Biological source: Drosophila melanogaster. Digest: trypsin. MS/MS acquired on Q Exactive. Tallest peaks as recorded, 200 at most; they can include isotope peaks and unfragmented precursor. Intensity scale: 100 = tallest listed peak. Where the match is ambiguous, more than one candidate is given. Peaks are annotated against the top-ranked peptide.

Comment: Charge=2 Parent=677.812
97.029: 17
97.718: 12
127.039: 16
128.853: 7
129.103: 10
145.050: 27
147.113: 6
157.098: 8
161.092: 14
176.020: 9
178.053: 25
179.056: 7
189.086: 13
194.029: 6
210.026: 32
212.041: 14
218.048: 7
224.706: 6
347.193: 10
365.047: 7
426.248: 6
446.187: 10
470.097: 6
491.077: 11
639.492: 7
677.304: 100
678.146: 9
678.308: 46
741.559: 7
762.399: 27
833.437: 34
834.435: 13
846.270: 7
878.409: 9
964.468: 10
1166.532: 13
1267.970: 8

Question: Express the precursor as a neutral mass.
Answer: The expression (m/z − 1.00728) × 2 evaluates to 1353.609 Da.

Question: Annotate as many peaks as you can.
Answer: y1+ +K (147.113); y3+ +AE (347.193); y7+ (762.399); y8+ +A (833.437); y9+ +M (964.468); y11+ +SD (1166.532); b2+ +TS (189.086); y1-H2O+ (129.103); a2+ (161.092); y8+ isotope (834.435)

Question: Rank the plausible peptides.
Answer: TSSDMASTNIAEK
ID confidence: firm, 99%